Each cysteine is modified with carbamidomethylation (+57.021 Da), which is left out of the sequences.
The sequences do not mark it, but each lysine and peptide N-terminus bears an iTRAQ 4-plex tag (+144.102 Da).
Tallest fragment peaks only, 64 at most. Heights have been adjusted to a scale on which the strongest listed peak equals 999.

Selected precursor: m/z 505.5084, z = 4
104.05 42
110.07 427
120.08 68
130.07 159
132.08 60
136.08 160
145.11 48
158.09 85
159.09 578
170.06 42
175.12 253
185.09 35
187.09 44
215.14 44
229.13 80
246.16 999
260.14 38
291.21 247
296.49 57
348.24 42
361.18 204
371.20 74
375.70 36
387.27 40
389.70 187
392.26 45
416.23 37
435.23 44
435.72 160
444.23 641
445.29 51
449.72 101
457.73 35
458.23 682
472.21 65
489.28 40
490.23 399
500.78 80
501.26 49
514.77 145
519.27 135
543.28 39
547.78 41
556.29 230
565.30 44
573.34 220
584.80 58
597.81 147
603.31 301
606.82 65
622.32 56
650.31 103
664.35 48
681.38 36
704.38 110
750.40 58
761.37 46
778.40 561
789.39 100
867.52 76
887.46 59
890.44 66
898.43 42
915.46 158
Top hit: RDTFNHLTTWLEDAR
Reliability: confident
PTMs: only the fixed ones
Calculated monoisotopic mass: 2018.0092 Da
Precursor mass error: -2.3 ppm
Cleavages seen: 12 of 14
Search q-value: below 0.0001
Observed mass: 2018.004 Da
Ion assignments: y(1) +R at 175.12 | y(2) +A at 246.16 | y(3) +D at 361.18 | y(4) +E at 490.23 | y(5) +L at 603.31 | y(6) +W at 789.39 | y(7) +T at 890.44 | b(2) +RD at 416.23 | b(4) +TF at 664.35 | b(5) +N at 778.40 | b(5)^2 at 389.70 | b(6) +H at 915.46 | b(6)^2 at 458.23 | b(7)^2 +L at 514.77 | b(8)^2 +T at 565.30 | y(1)-NH3 at 158.09 | y(2)-NH3 at 229.13 | y(4)-H2O at 472.21 | b(5)-NH3 at 761.37 | b(6)-NH3 at 898.43 | b(6)-NH3^2 at 449.72 | b(8)-H2O^2 at 556.29 | b(9)-H2O^2 at 606.82 | a(5) at 750.40 | a(6) at 887.46 | internal LT at 215.14 | Imm-H at 110.07 | Imm-F at 120.08 | Imm-W at 159.09 | cleaved tag at 145.11

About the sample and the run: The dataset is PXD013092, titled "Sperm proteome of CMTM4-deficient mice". The specimen is from Mus musculus. The sample: material: sperm; itraq mix: Cmtm4 knockout and wild type. Protease for the digest: trypsin. These spectra were measured on Q Exactive.